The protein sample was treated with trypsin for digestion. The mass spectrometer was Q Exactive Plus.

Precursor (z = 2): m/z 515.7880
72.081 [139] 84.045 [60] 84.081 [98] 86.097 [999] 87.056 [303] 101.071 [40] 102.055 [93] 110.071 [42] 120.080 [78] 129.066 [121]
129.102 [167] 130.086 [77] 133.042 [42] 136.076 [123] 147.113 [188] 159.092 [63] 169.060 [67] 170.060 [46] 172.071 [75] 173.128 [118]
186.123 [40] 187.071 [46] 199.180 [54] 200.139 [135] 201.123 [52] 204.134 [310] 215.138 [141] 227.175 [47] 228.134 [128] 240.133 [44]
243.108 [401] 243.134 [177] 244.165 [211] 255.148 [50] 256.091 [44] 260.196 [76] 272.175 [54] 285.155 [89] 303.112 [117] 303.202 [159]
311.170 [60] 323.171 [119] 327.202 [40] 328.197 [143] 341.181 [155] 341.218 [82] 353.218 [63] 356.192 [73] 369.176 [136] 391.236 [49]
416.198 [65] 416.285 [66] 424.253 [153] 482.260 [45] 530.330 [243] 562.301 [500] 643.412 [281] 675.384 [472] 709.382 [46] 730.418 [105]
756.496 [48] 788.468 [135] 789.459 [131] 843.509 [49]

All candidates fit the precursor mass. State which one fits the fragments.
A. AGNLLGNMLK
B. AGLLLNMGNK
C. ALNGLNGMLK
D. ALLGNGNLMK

Choice A (AGNLLGNMLK).

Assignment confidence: 99%
Peak annotations: immonium L/I (86.097), y5 (562.301), y6 (675.384), b3 (243.108), immonium N (87.056), y1 (147.113), y1-H2O (129.102), a4 (328.197), y7 (788.468), b2 (129.066), internal GNM (303.112), immonium K-NH3 (84.081), internal GNL (285.155), internal NLL (341.218), y1-NH3 (130.086), y2 (260.196), b4 (356.192), internal LGNM (416.198), y3 (391.236), a2 (101.071)
Further peaks fit a co-eluting peptide: EGSLLNLVGK, charge 2, m/z 515.30; its peaks: b2 (187.071), y2 (204.134), y3 (303.202), y4 (416.285), y5 (530.330), y6 (643.412), y7 (756.496)